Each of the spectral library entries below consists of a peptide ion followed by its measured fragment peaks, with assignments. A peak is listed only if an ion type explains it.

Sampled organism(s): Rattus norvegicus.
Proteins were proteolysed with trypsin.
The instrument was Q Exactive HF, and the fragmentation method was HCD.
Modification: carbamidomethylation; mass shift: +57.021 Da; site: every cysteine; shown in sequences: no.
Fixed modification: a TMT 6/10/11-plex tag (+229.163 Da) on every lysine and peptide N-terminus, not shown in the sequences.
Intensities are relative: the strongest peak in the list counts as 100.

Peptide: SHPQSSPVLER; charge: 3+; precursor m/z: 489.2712
101.071 [5.73] Q immonium
110.072 [22.39] H immonium
112.087 [15.81] R-NH3 immonium
157.109 [3.80] y1-H2O+
158.093 [24.03] y1-NH3+
175.119 [93.71] y1+
230.171 [57.59] tag ion
289.210 [4.00] a1+
307.188 [7.66] y5++
317.202 [32.44] b1+
340.191 [15.02] b4++
374.701 [6.80] b5-H2O++
383.706 [5.93] b5++
417.246 [7.04] y3+
418.218 [5.55] b6-H2O++
426.267 [36.51] a2+
436.254 [15.80] b2-H2O+
454.263 [100.00] b2+
498.261 [13.95] y9-NH3++
506.778 [16.08] y9++
516.314 [6.58] y4+
596.337 [3.81] y5-NH3+
613.369 [36.01] y5+
700.401 [17.74] y6+
749.376 [9.77] b5-NH3+
787.431 [65.88] y7+
898.463 [8.18] y8-NH3+
915.491 [15.32] y8+
1012.541 [4.90] y9+
Assignment confidence: very high, 99%

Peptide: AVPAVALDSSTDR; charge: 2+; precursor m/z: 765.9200
112.087 [3.64] R-NH3 immonium
157.108 [2.77] y1-H2O+
169.097 [2.05] internal PA
175.119 [50.44] y1+
230.171 [52.29] tag ion
268.167 [2.20] internal VPA
272.136 [2.29] y2-H2O+
273.120 [3.21] y2-NH3+
273.213 [8.78] a1+
301.208 [62.00] b1+
372.281 [29.67] a2+
374.168 [3.22] y3-NH3+
400.276 [100.00] b2+
540.371 [2.36] a4+
565.258 [55.41] y5+
568.365 [7.54] b4+
615.820 [2.36] y12++
639.437 [3.69] a5+
667.436 [10.42] b5+
738.475 [9.83] b6+
756.922 [14.11] prec-H2O++
757.429 [14.50] prec-H2O++ iso1
793.376 [3.63] y7+
851.562 [3.93] b7+
864.404 [8.53] y8+
963.476 [4.48] y9+
966.583 [21.50] b8+
1034.507 [3.83] y10+
1131.567 [87.09] y11+
1230.631 [10.77] y12+
1356.722 [10.62] b12+
Assignment confidence: very high, 99%

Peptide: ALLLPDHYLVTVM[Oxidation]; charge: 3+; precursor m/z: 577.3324
102.056 [6.82] y1-CH4SO+
104.054 [3.37] M immonium
110.072 [38.57] H immonium
136.076 [14.67] Y immonium
166.053 [100.00] y1+
201.124 [9.79] y2-CH4SO+
230.171 [30.68] tag ion
265.122 [13.80] y2+
301.208 [2.39] b1+
350.148 [5.49] internal PDH
414.290 [7.38] b2+
495.304 [56.19] b7++
527.375 [19.35] b3+
567.832 [3.45] b8-H2O++
633.377 [29.22] b9++
640.462 [24.65] b4+
682.911 [3.58] b10++
683.415 [4.19] b10++ iso1
724.429 [19.59] b11-H2O++
852.542 [22.46] b6+
989.603 [5.15] b7+
Assignment confidence: very high, 99%

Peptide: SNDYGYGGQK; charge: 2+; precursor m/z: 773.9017
230.171 [80.54] tag ion
317.206 [13.11] b1+
376.275 [38.27] y1+
431.250 [9.48] b2+
504.331 [8.07] y2+
546.272 [100.00] b3+
561.357 [8.10] y3+
618.379 [21.11] y4+
709.336 [21.01] b4+
764.906 [18.11] prec-H2O++
765.394 [21.80] prec-NH3++
838.465 [23.73] y6+
1001.535 [70.37] y7+
1171.541 [17.22] b9+
Assignment confidence: very high, 99%